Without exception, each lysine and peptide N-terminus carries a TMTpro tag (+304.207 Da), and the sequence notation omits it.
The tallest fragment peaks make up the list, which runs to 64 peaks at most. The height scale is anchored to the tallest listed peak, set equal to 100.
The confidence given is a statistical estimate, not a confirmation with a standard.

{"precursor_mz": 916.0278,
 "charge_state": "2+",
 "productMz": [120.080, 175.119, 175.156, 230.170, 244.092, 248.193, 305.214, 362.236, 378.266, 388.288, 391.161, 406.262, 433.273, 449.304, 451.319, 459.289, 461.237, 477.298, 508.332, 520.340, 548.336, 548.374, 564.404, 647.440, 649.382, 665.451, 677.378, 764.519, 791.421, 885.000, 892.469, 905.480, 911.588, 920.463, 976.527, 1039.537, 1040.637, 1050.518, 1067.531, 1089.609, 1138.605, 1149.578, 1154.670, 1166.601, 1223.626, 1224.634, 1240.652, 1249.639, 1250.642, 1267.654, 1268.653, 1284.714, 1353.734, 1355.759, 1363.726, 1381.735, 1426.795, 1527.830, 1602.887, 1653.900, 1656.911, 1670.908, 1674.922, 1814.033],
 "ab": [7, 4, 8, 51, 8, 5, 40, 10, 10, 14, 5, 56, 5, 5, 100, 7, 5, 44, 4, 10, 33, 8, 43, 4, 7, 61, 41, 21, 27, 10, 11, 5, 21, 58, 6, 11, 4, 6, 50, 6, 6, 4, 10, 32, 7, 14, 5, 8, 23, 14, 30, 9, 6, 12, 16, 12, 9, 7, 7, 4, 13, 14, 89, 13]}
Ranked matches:
* TAAENEFVTLK (confidence 0.99)
Modifications: only the fixed ones | Chemical formula: C70[13C]14H137N15[15N]4O25 | Explained intensity: 64% | Bond coverage: 10 of 10 | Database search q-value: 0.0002 | Neutral mass: 1830.041 Da | Order taken from the database: none
Matched peaks:
ion	m/z
imm F	120.080
internal-EN	244.092
intact tag	305.214
a1+	378.266
internal-NEF	391.161
b1+	406.262
a2+	449.304
y1+	451.319
b2-H2O+	459.289
b2+	477.298
a3+	520.340
b3+	548.336
y2+	564.404
y3-H2O+	647.440
a4+	649.382
y3+	665.451
b4+	677.378
y4+	764.519
b5+	791.421
a6+	892.469
y5+	911.588
b6+	920.463
a7+	1039.537
y6+	1040.637
b7+	1067.531
a8+	1138.605
b8-NH3+	1149.578
y7+	1154.670
b8+	1166.601
b9-H2O+	1249.639
b9+	1267.654

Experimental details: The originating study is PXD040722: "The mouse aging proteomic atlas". This one is from Mus musculus. Recorded for this sample: strain: C57BL/6J; genotype: wild type; mixed in run: ages 6, 15, 24 and 30 months. Proteolysis was carried out with trypsin. Run on Orbitrap Fusion Lumos.